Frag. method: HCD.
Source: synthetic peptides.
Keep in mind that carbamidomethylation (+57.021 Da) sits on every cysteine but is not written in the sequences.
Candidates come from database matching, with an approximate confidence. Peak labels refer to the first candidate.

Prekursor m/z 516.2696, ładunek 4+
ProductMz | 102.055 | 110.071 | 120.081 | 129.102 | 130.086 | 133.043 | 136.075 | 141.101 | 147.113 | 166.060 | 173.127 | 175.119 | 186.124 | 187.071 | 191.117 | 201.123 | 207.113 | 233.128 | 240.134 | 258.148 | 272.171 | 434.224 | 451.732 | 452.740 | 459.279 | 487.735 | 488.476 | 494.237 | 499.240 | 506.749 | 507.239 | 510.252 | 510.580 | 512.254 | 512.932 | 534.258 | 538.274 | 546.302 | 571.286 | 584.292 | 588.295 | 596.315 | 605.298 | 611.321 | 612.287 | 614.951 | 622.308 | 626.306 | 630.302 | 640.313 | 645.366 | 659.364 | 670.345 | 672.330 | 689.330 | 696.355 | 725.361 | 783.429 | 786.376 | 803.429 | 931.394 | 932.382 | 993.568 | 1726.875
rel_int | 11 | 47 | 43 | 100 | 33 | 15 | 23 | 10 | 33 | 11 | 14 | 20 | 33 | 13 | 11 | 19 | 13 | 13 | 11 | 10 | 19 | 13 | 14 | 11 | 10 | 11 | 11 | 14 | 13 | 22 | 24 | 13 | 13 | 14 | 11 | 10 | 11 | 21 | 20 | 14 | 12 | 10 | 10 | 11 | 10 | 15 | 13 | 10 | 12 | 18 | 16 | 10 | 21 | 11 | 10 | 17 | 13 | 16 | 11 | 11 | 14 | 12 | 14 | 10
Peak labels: 147.113 [y1+] | 434.224 [y4+] | 571.286 [y5+] | 670.345 [y6+] | 783.429 [y7+] | 993.568 [y9+] | 640.313 [b12++] | 596.315 [b17+++] | 129.102 [y1-H2O+] | 130.086 [y1-NH3+] | 258.148 [y2-H2O+] | 191.117 [b4-H2O++] | 186.124 [a2+] | 102.055 [Imm-E] | 110.071 [Imm-H] | 133.043 [Imm-C(cam)]
First choice: NVGKSSHCQAPLIVHTGEK [high, 90%]
Chemical formula: C87H144N28O28S; Precursor neutral mass: 2061.049 Da